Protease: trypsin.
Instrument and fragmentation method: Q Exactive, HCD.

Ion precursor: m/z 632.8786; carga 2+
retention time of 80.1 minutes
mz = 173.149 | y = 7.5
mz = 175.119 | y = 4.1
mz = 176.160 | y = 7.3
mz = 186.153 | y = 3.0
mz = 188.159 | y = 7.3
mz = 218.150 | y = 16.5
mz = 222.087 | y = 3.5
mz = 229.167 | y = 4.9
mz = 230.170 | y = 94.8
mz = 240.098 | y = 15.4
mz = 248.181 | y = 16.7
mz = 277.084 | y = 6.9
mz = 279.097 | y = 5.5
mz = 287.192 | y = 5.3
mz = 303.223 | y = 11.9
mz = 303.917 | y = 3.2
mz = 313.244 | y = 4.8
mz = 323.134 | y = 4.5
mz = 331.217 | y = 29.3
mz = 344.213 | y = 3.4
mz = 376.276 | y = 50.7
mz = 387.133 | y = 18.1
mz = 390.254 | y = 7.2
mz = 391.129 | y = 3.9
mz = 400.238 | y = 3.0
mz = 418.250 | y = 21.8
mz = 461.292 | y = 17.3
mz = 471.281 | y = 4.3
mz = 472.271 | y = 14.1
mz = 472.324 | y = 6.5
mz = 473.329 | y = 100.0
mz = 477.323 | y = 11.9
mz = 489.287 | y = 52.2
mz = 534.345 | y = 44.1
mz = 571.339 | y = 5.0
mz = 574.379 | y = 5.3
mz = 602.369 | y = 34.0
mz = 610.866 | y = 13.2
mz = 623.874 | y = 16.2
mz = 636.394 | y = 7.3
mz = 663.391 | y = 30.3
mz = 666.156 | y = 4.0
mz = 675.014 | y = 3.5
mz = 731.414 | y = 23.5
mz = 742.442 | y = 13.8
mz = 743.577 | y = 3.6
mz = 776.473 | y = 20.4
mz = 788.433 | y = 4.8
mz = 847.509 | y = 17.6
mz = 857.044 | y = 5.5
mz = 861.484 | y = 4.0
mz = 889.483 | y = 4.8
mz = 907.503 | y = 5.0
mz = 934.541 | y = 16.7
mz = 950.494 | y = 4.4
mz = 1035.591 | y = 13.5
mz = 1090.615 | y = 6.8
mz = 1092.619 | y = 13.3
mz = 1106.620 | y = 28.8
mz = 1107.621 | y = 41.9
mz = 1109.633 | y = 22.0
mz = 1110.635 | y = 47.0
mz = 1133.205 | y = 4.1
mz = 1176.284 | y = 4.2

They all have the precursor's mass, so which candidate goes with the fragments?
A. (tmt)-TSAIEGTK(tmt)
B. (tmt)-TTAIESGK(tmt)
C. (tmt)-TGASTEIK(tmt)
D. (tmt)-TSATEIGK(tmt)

Answer: A

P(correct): 99%
Annotated peaks: 230.170 = whole tag, 303.223 = a1, 331.217 = b1, 376.276 = y1, 390.254 = a2, 400.238 = b2-H2O, 418.250 = b2, 461.292 = a3, 471.281 = b3-H2O, 477.323 = y2, 489.287 = b3, 534.345 = y3, 574.379 = a4, 602.369 = b4, 623.874 = precursor-H2O^2, 663.391 = y4, 731.414 = b5, 776.473 = y5, 788.433 = b6, 847.509 = y6, 861.484 = a7, 889.483 = b7, 934.541 = y7